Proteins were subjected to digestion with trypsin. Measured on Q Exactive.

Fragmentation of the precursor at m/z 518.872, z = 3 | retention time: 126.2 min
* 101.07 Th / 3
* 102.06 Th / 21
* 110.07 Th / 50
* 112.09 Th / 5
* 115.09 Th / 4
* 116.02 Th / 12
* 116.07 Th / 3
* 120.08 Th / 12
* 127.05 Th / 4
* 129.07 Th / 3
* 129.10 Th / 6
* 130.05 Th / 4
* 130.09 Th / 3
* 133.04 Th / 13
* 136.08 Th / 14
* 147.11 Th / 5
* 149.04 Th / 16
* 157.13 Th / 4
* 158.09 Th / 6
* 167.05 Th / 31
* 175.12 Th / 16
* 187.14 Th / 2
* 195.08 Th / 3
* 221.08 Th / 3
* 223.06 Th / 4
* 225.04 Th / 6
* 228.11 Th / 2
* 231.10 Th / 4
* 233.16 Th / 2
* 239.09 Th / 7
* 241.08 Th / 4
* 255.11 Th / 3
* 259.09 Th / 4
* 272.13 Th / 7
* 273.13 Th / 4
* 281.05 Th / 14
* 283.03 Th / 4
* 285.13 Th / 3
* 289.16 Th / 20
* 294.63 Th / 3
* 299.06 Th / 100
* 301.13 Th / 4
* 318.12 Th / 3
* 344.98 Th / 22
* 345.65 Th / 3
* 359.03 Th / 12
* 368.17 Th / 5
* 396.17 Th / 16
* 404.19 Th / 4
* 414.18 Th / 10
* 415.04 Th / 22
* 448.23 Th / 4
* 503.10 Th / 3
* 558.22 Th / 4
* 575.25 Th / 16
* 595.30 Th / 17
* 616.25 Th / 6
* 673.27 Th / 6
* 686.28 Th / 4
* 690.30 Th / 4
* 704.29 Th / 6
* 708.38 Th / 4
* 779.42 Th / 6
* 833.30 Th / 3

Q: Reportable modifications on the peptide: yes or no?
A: Yes, the peptide is modified: carbamidomethylation on C7.

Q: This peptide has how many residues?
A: Residue count: 13.

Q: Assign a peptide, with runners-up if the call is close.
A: EFHYGGC[Carbamidomethyl]EGNDNR
Confidence: firm
Could also be: none close

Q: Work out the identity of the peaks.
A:
110.07 → H immonium
102.06 → a1
289.16 → y2
575.25 → y5
396.17 → b3-H2O
175.12 → y1
136.08 → Y immonium
133.04 → C(cam) immonium
120.08 → F immonium
414.18 → b3
272.13 → y2-NH3
673.27 → b6-H2O
704.29 → y6
616.25 → b5-H2O
158.09 → y1-NH3
112.09 → R-NH3 immonium
558.22 → y5-NH3
404.19 → y3
686.28 → y6-H2O
833.30 → b7-H2O

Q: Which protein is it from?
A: BPTI/Kunitz inhibitor domain-containing protein (Bm18146, A0A4E9FY93), residues 36 to 48.

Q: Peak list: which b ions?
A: b3.